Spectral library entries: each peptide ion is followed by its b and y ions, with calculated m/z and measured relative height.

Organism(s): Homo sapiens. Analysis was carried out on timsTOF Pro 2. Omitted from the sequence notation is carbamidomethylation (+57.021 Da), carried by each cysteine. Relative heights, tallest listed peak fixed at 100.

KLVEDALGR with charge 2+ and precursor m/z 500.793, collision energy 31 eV
345.224:41 = y3 / 416.262:45 = y4 / 531.289:20 = y5 / 585.324:17 = b5 / 660.331:37 = y6 / 759.400:100 = y7
769.445:24 = b7 / 872.484:34 = y8

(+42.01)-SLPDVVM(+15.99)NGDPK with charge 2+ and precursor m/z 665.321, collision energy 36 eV
243.134:100 = b2 / 677.292:38 = y6 / 875.429:78 = y8 / 971.450:74 = b9 / 1087.509:47 = y10

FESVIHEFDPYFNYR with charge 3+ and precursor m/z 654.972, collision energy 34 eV
277.118:46 = b2 / 421.706:22 = b7++ / 430.208:38 = y6++ / 452.225:44 = y3 / 599.294:43 = y4 / 601.280:37 = b10++
694.307:24 = y10++ / 762.357:38 = y5 / 800.383:32 = y12++ / 842.404:16 = b7 / 843.899:100 = y13++ / 859.410:23 = y6
908.420:26 = y14++ / 974.437:34 = y7 / 989.473:27 = b8 / 1104.500:50 = b9 / 1121.505:5 = y8 / 1201.552:17 = b10
1250.548:10 = y9 / 1387.607:16 = y10

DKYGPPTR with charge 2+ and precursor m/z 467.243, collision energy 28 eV
373.219:94 = y3 / 464.214:92 = b4 / 470.272:24 = y4 / 527.294:95 = y5 / 690.357:100 = y6

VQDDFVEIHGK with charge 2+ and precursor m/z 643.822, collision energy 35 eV
204.134:25 = y2 / 341.193:29 = y3 / 454.277:13 = y4 / 583.320:42 = y5 / 605.257:37 = b5 / 682.388:34 = y6
704.325:25 = b6 / 829.457:22 = y7 / 833.368:29 = b7 / 944.484:36 = y8 / 946.452:25 = b8 / 1059.510:100 = y9
1187.569:23 = y10

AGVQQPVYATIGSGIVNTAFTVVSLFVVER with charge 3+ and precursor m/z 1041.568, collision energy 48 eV
484.251:73 = b5 / 649.367:79 = y5 / 680.373:54 = b7 / 762.451:52 = y6 / 791.435:100 = y14++ / 948.551:14 = y8
1047.620:49 = y9 / 1148.667:24 = y10 / 1295.736:98 = y11